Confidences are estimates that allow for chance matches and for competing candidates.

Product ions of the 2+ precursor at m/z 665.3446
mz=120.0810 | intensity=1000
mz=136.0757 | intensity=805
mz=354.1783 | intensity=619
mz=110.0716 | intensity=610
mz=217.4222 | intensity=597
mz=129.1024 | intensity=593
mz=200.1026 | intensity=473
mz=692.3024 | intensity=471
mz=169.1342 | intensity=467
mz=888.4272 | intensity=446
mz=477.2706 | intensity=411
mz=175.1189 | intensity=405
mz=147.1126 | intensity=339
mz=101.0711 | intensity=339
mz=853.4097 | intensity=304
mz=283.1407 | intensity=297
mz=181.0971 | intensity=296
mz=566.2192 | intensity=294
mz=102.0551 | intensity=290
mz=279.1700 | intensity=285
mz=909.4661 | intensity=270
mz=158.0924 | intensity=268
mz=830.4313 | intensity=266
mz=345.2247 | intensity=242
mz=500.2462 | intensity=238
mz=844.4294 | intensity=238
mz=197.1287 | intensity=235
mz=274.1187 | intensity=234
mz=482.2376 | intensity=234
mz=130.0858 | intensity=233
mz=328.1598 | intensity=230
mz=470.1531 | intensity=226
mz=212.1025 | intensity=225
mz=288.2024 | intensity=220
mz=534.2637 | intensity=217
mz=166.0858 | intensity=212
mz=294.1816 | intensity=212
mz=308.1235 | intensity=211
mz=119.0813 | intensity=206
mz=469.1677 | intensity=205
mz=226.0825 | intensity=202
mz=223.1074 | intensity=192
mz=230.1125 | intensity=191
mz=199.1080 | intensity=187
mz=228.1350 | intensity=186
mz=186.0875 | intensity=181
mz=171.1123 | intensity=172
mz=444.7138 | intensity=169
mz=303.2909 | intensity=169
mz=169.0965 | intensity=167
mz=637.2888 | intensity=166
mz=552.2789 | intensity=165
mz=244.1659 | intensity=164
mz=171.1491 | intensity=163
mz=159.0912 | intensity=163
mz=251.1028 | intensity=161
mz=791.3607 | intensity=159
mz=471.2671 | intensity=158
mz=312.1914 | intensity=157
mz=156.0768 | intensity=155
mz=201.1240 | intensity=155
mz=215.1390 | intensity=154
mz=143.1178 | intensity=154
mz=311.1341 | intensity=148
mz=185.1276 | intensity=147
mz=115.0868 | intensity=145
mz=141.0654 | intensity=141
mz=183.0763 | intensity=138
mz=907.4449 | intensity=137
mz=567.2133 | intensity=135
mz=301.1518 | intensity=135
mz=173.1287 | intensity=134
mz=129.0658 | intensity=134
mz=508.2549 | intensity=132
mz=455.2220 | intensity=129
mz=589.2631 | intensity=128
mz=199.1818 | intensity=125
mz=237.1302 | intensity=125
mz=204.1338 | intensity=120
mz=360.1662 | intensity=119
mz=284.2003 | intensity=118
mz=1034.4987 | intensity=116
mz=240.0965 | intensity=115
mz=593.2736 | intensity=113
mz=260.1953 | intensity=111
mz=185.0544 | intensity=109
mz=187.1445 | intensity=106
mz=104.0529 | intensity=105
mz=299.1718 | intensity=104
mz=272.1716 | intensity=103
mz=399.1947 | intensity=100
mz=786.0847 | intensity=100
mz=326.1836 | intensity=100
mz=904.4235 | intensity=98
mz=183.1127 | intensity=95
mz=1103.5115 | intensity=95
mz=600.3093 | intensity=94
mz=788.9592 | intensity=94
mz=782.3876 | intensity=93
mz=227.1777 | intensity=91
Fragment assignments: y(1)+ +F = 166.0858 | y(2)+ +I = 279.1700 | y(4)+ +PT = 477.2706 | y(9)+ = 830.4313 | b(2)+ +AQ = 200.1026 | b(3)+ +Q = 328.1598 | b(4)+ +A = 399.1947 | b(5)+ +T = 500.2462 | b(9)+ = 782.3876 | b(10)+ +A = 853.4097 | b(2)-NH3+ = 183.0763 | b(3)-NH3+ = 311.1341 | b(5)-H2O+ = 482.2376 | b(7)-NH3+ = 637.2888 | b(12)-NH3+ = 1034.4987 | imm(Q) = 101.0711 | imm(F) = 120.0810
Ranking: {"AQQATPGGAAPTIF": 0.99}
Mods: none
Theoretical neutral mass: 1328.6725 Da
Error: +1.6 ppm
Explained intensity: 21%
Cleavages seen: 8 of 13
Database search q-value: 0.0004
Measured neutral mass: 1328.675 Da
Termini: one end was not made by the enzyme

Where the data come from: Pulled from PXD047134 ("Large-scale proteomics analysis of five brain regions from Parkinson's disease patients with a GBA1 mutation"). Material from Homo sapiens was analysed. Digestion enzyme: trypsin. Note that the data were acquired on Q Exactive HF with HCD fragmentation.